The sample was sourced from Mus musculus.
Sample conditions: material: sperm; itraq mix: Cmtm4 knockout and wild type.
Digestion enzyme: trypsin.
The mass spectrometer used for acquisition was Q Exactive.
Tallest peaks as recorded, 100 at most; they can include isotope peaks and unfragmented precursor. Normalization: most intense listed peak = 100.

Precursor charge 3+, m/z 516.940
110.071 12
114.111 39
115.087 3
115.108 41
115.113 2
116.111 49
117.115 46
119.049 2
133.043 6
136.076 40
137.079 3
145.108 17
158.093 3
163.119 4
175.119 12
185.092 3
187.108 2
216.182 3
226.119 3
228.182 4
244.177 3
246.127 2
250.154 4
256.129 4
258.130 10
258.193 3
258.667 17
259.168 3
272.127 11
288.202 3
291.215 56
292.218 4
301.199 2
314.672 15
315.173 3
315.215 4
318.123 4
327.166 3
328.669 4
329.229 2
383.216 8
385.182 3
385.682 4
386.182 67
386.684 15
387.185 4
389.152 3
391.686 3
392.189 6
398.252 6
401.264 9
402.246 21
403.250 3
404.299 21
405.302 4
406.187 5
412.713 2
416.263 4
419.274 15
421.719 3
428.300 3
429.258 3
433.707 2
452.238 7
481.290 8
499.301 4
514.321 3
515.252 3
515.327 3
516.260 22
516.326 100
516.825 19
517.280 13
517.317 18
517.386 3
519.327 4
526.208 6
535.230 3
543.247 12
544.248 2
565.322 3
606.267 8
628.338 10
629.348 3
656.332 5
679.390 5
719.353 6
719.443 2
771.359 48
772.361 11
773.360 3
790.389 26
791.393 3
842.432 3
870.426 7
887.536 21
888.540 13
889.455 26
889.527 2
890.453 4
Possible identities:
  [iTRAQ4plex]-THC[Carbamidomethyl]IDVYPQK[iTRAQ4plex], 99%
PTMs: an iTRAQ 4-plex tag on the N-terminus, carbamidomethylation on C3 and an iTRAQ 4-plex tag on K10; Elemental formula: C63[13C]6H109N17[15N]2O19S; Theoretical neutral mass: 1547.8010 Da; Share of listed intensity explained: 56%; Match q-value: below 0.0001; Source protein: Septin-9 (Septin12, A0A2R8VJU7); Order not fixed by the main ion series: T1-H2
Labelled peaks: 110.071 -> H immonium | 114.111 -> tag reporter | 115.108 -> tag reporter | 115.113 -> tag reporter | 116.111 -> tag reporter | 117.115 -> tag reporter | 133.043 -> C(cam) immonium | 136.076 -> Y immonium | 137.079 -> Y immonium M+1 | 145.108 -> intact tag | 226.119 -> int. PQ | 250.154 -> y3-NH3++ | 258.667 -> y3++ | 259.168 -> y3++ M+1 | 272.127 -> b3++ | 291.215 -> y1+ | 292.218 -> y1+ M+1 | 328.669 -> b4++ | 383.216 -> b2+ | 386.182 -> b5++ | 386.684 -> b5++ M+1 | 387.185 -> b5++ M+2 | 389.152 -> int. C[Carbamidomethyl]ID | 401.264 -> y2-H2O+ | 402.246 -> y2-NH3+ | 403.250 -> y2-NH3+ M+1 | 419.274 -> y2+ | 499.301 -> y3-NH3+ | 515.252 -> a3+ | 526.208 -> int. HC[Carbamidomethyl]ID | 543.247 -> b3+ | 544.248 -> b3+ M+1 | 628.338 -> a4+ | 656.332 -> b4+ | 679.390 -> y4+ | 771.359 -> b5+ | 772.361 -> b5+ M+1 | 773.360 -> b5+ M+2 | 842.432 -> a6+ | 870.426 -> b6+